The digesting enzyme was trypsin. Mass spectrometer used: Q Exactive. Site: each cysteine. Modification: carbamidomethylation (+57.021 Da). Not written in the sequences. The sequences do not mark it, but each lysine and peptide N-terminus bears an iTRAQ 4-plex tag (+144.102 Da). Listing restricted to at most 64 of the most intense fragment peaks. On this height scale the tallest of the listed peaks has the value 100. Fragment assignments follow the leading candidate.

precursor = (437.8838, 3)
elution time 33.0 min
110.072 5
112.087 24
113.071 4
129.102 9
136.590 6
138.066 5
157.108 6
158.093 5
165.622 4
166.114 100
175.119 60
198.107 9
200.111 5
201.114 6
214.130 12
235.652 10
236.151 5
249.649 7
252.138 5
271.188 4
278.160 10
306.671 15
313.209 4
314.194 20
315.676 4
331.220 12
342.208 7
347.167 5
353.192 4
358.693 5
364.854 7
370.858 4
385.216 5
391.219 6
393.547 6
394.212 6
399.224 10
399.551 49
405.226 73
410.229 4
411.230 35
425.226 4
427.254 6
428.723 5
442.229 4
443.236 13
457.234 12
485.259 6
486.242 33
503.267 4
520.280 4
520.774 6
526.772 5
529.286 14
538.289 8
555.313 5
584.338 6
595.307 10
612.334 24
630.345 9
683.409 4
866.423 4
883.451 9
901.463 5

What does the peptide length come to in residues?
Residues: 11.

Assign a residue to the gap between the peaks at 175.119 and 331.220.
Spacing 156.101 -> arginine (R), residue mass 156.101.

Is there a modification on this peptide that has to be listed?
Yes. Reportable: phosphorylation on S3.

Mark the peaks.
112.087: immonium R-NH3
157.108: y1-H2O
158.093: y1-NH3
166.114: y2^2
175.119: y1
214.130: b3-H3PO4^2
249.649: b4-H3PO4^2
252.138: y4^2
278.160: b5-H3PO4^2
306.671: b6-H3PO4^2
313.209: y2-H2O
314.194: y2-NH3
331.220: y2
358.693: y7^2
394.212: y8^2
405.226: parent-H3PO4^3
427.254: b3-H3PO4
428.723: y9-H3PO4^2
442.229: b9-H3PO4^2
457.234: y10-H3PO4^2
485.259: y4-H2O
486.242: y4-NH3
503.267: y4
520.280: b10-H3PO4^2
555.313: b5-H3PO4
612.334: b6-H3PO4
883.451: b9-H3PO4

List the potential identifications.
RGS[+79.9663]AGGVGDRR (0.99)

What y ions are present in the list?
y1, y2, y4, y7 and y8.

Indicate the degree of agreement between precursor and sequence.
The expected m/z is 437.8848, making the error -2.3 ppm.